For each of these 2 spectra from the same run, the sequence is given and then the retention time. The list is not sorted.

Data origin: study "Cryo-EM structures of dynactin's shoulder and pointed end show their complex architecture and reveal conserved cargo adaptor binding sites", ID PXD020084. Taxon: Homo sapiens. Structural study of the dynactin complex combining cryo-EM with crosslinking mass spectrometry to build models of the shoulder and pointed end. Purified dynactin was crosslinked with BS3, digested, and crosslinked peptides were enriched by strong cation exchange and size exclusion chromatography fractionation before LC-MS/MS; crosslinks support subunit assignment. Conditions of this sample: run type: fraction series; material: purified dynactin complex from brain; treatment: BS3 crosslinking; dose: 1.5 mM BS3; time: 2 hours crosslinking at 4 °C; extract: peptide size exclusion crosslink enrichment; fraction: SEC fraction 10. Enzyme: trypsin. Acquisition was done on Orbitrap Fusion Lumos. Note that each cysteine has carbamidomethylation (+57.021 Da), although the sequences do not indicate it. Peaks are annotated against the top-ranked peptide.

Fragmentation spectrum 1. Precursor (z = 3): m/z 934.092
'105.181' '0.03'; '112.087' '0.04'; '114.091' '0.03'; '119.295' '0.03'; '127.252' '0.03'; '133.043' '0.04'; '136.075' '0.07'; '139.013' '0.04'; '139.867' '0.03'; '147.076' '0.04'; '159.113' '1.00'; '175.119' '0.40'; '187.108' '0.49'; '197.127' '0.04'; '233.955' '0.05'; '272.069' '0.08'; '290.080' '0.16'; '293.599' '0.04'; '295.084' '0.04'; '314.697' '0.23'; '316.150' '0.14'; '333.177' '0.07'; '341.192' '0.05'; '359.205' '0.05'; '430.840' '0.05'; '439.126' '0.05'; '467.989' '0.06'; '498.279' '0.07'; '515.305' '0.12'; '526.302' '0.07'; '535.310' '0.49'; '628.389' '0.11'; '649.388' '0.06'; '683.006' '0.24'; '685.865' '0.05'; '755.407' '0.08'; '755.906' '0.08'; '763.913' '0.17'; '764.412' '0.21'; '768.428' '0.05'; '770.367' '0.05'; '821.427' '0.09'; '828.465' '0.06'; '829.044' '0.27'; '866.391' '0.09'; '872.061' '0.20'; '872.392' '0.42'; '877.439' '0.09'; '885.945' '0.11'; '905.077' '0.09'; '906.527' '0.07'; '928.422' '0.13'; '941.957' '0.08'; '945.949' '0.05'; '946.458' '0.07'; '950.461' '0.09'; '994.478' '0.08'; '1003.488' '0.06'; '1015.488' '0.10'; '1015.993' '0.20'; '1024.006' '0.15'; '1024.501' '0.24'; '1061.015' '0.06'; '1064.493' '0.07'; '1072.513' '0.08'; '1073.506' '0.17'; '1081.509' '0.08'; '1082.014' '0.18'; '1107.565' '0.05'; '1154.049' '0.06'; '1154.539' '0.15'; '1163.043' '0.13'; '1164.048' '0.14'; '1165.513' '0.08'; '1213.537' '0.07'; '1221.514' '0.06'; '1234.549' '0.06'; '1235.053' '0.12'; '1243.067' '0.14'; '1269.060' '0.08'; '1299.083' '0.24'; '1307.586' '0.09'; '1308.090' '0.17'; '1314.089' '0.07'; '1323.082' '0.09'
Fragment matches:
175.119  y1 +R
515.305  y4 +PSR
628.389  y5 +L
314.697  y5++
828.465  y7 +AE
535.310  y9++ +QI
685.865  y11++ +WD
763.913  y12++ +R
821.427  y13++ +D
885.945  y14++ +E
950.461  y15++ +E
1024.006  y16++ +F
1081.509  y17++ +D
1163.043  y18++ +Y
1243.067  y19++ +C
829.044  y19+++
1307.586  y20++ +E
872.061  y20+++
905.077  y21+++ +V
187.108  b2 +SV
316.150  b3 +E
498.279  y4-NH3
526.302  y9-H2O++
755.407  y12-NH3++
877.439  y14-NH3++
941.957  y15-NH3++
1015.488  y16-NH3++
1072.513  y17-H2O++
1154.049  y18-H2O++
1154.539  y18-NH3++
1234.549  y19-NH3++
1299.083  y20-NH3++
159.113  a2
928.422  prec-NH3+++
272.069  internal EC-H2O
290.080  internal EC
341.192  internal PSR
439.126  internal CYD
112.087  Imm-R-NH3
133.043  Imm-C(cam)
136.075  Imm-Y
755.906  y12-NH3++ iso1
764.412  y12++ iso1
872.392  y20+++ iso1
1015.993  y16-NH3++ iso1
1024.501  y16++ iso1
1082.014  y17++ iso1
1235.053  y19-NH3++ iso1
1308.090  y20++ iso1
Possible peptides:
#1 SVECYDFEEDRWDQIAELPSRR	very strong, 99%
RT (min): 43.5

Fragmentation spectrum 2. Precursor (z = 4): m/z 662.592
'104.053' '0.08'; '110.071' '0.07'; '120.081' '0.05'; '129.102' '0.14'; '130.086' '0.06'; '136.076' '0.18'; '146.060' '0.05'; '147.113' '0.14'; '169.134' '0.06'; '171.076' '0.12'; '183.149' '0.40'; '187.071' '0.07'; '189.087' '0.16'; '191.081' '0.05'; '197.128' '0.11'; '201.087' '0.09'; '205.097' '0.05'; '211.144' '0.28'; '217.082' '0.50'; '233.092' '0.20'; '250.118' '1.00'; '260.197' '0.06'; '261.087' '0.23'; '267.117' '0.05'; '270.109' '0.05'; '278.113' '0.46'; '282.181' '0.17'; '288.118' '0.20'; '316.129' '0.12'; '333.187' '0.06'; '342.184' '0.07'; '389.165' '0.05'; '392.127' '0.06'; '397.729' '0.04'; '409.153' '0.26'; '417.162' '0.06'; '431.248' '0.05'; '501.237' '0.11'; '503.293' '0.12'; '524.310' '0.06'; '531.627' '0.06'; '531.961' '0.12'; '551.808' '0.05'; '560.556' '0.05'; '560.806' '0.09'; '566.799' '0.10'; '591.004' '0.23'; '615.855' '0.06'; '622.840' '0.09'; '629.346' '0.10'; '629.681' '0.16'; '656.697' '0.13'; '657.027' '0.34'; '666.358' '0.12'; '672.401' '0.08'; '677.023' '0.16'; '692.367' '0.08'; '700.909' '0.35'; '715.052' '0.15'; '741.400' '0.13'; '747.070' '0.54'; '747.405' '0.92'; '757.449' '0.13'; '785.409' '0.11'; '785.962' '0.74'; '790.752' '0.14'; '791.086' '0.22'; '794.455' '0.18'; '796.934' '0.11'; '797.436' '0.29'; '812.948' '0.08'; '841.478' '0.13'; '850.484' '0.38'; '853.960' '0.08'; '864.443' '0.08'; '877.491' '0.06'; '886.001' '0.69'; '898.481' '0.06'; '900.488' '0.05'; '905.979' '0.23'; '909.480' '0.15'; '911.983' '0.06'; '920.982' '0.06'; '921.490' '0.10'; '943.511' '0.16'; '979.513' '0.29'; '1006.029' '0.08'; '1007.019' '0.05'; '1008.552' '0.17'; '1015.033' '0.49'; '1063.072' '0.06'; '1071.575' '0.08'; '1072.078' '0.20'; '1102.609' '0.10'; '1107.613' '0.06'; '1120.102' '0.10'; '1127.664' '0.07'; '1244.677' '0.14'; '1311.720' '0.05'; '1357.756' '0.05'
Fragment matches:
333.187  y3 +GTR
503.293  y5 +GL
666.358  y6 +Y
794.455  y7 +K
397.729  y7++
909.480  y8 +D
1008.552  y9 +V
1107.613  y10 +V
1244.677  y11 +H
622.840  y11++
1357.756  y12 +I
905.979  y16++
979.513  y17++ +F
1015.033  y18++ +A
677.023  y18+++
1071.575  y19++ +L
1120.102  y20++ +P
747.070  y20+++
560.556  y20++++
790.752  y21+++ +M
278.113  b2 +NY
409.153  b3 +M
1006.029  y18-H2O++
261.087  b2-NH3
392.127  b3-NH3
250.118  a2
282.181  internal PLA
342.184  internal MPL
104.053  Imm-M
110.071  Imm-H
120.081  Imm-F
136.076  Imm-Y
560.806  y20++++ iso1
747.405  y20+++ iso1
791.086  y21+++ iso1
Possible peptides:
#1 NYMPLAFSQHTIHVVDKYGLGTR	very strong, 99%
RT (min): 37.7